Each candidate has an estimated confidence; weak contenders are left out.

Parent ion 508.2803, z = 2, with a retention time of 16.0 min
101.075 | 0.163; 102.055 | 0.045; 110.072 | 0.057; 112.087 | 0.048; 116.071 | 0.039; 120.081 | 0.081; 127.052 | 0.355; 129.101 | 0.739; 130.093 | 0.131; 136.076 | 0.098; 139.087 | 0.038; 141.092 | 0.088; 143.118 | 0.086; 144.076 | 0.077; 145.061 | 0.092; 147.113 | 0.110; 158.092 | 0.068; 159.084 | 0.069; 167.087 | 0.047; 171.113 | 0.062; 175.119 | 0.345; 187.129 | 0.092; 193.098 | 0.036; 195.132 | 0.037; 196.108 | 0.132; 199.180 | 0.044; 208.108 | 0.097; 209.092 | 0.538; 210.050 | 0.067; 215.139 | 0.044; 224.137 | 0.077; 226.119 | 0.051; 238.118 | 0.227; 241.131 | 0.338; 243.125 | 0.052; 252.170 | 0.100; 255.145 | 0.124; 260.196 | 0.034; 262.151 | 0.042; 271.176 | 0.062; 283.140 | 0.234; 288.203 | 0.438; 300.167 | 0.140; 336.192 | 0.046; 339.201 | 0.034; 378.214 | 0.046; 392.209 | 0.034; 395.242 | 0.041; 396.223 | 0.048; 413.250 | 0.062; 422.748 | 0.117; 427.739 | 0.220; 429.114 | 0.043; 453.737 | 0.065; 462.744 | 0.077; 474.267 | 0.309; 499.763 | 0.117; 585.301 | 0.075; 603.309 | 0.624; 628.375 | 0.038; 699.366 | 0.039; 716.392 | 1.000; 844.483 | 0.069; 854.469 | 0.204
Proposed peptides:
  (cam)-NKLEGEIR (confidence 0.85)
PTMs: carbamidomethylation on the N-terminus; Share of listed intensity explained: 43%; Cleavages seen: 6 of 7; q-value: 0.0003; Observed mass: 1014.546 Da; Order not shown by the fragments: G5-E6
Annotation: 175.12 [y1]; 288.20 [y2]; 474.27 [y4]; 603.31 [y5]; 716.39 [y6]; 844.48 [y7]; 422.75 [y7(2+)]; 300.17 [b2]; 413.25 [b3]; 158.09 [y1-NH3]; 271.18 [y2-NH3]; 585.30 [y5-H2O]; 699.37 [y6-NH3]; 283.14 [b2-NH3]; 395.24 [b3-H2O]; 396.22 [b3-NH3]; 144.08 [a1]; 499.76 [parent-NH3(2+)]; 102.06 [imm E]; 112.09 [imm R-NH3]

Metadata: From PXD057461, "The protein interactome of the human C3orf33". The analysed material came from Homo sapiens. RIPA/IP buffer lysis, anti-Flag M2 magnetic bead pull-down, 3xFlag peptide elution, reduction, alkylation, trypsin digestion, C18 desalting; LC-MS/MS on Q Exactive. The proteins underwent trypsin digestion. The instrument in this experiment was Q Exactive.